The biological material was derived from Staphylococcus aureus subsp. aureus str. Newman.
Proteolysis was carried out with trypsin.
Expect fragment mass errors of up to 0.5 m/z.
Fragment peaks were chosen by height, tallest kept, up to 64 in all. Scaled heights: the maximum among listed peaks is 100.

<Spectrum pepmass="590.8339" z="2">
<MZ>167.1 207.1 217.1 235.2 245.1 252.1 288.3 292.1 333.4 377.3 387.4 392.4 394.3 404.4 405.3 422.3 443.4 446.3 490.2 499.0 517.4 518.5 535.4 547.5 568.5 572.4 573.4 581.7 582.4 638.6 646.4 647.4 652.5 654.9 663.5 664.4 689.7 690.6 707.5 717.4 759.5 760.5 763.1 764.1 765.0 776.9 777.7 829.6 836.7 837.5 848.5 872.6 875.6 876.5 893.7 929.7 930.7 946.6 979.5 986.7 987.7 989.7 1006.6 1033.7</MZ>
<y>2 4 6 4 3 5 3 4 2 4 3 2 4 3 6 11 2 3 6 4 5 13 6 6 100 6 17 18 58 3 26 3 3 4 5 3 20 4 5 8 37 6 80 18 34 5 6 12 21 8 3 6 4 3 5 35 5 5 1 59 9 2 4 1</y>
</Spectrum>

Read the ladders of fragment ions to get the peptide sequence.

Given a precursor m/z of 590.8339 and a charge of 2+, the neutral mass equals 1179.653 Da.

y series (read from the C-terminus; start 19.018, water plus a proton):
y2 288.3: +269.3 = possibly L/I + R
y3 387.4: +99.1 = V
y4 518.5: +131.1 = M
y6 759.5: +241.0 = possibly K/Q + L/I
y7 872.6: +113.1 = L/I
y8 929.7: +57.1 = G
y9 986.7: +57.0 = G
Remaining mass between the last y ion and MH+: 194.0 = H with the terminal +57.02

Reading the b ions from the N-terminus, with a proton (1.007) as the start:
b2 252.1: +251.1 = possibly H + N
b4 422.3: +170.2 = possibly A + V, or G + L/I
b5 535.4: +113.1 = L/I
b6 663.5: +128.1 = K/Q
b8 893.7: +230.2 = possibly D + D, or E + T, or M + V
b9 1006.6: +112.9 = L/I
Step from the last b ion to MH+ less water: 156.0 = R

This spectrum was matched to (cam)-HGGILQMVLR, which has a computed mass of 1179.655 Da. Caveat: nothing in these steps tells L from I or K from Q.

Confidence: high
Fragment annotation:
ion	m/z
y9	986.7
y6	759.5
y8	929.7
y5 or b6-NH3	646.4
precursor-H2O(2+)	581.7
y4	518.5
b4	422.3
y9+i	987.7
b5	535.4
y7	872.6
y6+i	760.5
y8+i	930.7
b5-H2O	517.4
b6	663.5
b2	252.1
b8	893.7
a4	394.3
b8-H2O	875.6
b9	1006.6
y2	288.3
y3	387.4
b4-H2O	404.4
b9-NH3	989.7